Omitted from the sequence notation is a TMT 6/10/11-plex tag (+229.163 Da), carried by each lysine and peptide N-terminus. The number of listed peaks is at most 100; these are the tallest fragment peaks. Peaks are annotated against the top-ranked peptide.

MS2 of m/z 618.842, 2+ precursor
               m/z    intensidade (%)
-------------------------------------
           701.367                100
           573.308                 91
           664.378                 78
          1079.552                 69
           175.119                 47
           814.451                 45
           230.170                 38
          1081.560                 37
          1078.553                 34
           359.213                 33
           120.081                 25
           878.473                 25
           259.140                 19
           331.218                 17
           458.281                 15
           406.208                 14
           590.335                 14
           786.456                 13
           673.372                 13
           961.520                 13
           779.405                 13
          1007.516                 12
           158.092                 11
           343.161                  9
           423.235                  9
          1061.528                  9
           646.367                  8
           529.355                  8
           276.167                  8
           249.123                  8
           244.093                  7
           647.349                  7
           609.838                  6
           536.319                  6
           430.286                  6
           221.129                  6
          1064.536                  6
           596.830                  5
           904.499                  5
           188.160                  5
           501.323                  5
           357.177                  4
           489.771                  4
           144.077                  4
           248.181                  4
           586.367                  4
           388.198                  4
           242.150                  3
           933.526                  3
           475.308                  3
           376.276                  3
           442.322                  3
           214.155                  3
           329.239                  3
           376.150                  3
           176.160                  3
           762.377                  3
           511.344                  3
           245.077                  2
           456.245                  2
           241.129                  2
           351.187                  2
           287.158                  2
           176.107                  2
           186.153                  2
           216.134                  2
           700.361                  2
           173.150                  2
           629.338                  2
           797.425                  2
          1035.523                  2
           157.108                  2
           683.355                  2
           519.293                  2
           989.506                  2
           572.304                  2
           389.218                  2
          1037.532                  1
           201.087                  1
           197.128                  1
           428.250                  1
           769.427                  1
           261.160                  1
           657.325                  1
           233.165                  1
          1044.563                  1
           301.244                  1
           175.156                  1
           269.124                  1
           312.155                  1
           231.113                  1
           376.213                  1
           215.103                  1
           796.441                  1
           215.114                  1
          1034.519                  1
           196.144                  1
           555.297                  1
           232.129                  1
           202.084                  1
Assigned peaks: 175.119 = y1; 276.167 = y2; 423.235 = y3; 536.319 = y4; 664.378 = y5; 779.405 = y6; 878.473 = y7; 359.213 = b1; 458.281 = b2; 573.308 = b3; 701.367 = b4; 814.451 = b5; 961.520 = b6; 157.108 = y1-H2O; 158.092 = y1-NH3; 259.140 = y2-NH3; 406.208 = y3-NH3; 519.293 = y4-NH3; 646.367 = y5-H2O; 647.349 = y5-NH3; 762.377 = y6-NH3; 555.297 = b3-H2O; 683.355 = b4-H2O; 796.441 = b5-H2O; 797.425 = b5-NH3; 1044.563 = b7-H2O; 331.218 = a1; 430.286 = a2; 673.372 = a4; 786.456 = a5; 933.526 = a6; 609.838 = precursor-H2O++; 214.155 = internal QI-CO; 215.103 = internal VD; 221.129 = internal FT-CO; 231.113 = internal FT-H2O; 233.165 = internal IF-CO; 242.150 = internal QI; 244.093 = internal DQ; 249.123 = internal FT; 261.160 = internal IF; 343.161 = internal VDQ; 357.177 = internal DQI; 389.218 = internal QIF; 456.245 = internal VDQI; 120.081 = F immonium; 230.170 = tag ion
Sequences that fit:
- EVDQIFTR (99%)
Chemical formula: C52[13C]4H90N13[15N]O17 | Calculated monoisotopic mass: 1235.6713 Da | Matched intensity: 71% | Cleavages seen: 7 of 7 | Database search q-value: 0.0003 | Protein match: tRNA (cytosine(34)-C(5))-methyltransferase (Nsun2, Q9W4M9) | Protein's organism: Drosophila melanogaster | Neutral mass: 1235.669 Da | Order taken from the database: none

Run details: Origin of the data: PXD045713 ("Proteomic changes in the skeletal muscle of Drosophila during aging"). The biological source of the sample is Drosophila melanogaster. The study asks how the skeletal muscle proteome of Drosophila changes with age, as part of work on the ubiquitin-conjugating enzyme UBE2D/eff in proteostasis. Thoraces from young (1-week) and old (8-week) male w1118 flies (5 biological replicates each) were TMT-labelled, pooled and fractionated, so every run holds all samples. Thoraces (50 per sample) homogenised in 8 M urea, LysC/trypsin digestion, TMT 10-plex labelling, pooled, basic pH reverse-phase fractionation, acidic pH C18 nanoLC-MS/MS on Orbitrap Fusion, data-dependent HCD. The sample: run type: fraction series; strain: w1118; material: thorax (skeletal muscle), male; mixed conditions: age 1 week and 8 weeks; fraction: 13. Digestion enzyme: trypsin. Instrument used: Orbitrap Fusion. Fragmentation used: HCD.